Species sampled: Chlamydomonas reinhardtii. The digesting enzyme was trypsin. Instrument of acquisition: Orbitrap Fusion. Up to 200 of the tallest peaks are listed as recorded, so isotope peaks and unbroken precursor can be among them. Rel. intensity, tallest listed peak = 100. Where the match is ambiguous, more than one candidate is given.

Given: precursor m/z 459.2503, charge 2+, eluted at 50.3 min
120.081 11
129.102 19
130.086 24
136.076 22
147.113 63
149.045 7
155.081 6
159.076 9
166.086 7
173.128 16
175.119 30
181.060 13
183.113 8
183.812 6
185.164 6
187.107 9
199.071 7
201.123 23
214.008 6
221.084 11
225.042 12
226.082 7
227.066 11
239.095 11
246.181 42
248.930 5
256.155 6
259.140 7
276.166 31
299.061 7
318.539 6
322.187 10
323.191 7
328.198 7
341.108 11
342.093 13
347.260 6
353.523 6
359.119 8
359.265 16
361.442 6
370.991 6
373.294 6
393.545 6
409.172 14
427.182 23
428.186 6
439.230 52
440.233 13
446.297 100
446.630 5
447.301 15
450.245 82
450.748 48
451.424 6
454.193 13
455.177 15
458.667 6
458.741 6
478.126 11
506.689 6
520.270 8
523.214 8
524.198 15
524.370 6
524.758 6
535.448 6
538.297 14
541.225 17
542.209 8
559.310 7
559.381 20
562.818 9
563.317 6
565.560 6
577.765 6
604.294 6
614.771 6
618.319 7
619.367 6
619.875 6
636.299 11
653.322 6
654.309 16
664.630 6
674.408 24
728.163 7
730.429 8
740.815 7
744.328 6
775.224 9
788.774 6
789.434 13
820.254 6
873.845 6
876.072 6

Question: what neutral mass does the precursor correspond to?
Take the m/z, subtract 1.00728, multiply what remains by 2, and you get 916.486 Da.

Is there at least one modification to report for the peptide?
Negative.

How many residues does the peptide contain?
8 residues.

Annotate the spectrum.
m/z 147.113: y1+ +K
m/z 246.181: y2+ +V
m/z 359.265: y3+ +L
m/z 446.297: y4+ +S
m/z 559.381: y5+ +I
m/z 674.408: y6+ +D
m/z 789.434: y7+ +D
m/z 359.119: b3+ +QDD
m/z 129.102: y1-H2O+
m/z 130.086: y1-NH3+
m/z 226.082: b2-H2O+
m/z 227.066: b2-NH3+
m/z 341.108: b3-H2O+
m/z 342.093: b3-NH3+
m/z 454.193: b4-H2O+
m/z 455.177: b4-NH3+
m/z 541.225: b5-H2O+
m/z 542.209: b5-NH3+
m/z 654.309: b6-H2O+
m/z 450.245: parent-H2O++
m/z 173.128: IS-CO internal
m/z 183.113: IS-H2O internal
m/z 201.123: IS internal
m/z 447.301: y4+ 13C
m/z 450.748: parent-H2O++ 13C

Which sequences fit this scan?
QDDISLVK
Reliability: 99%

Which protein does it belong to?
Gliding motility related CaM kinase (CHLRE_16g665364v5, Q6V8K6), residues 325 to 332.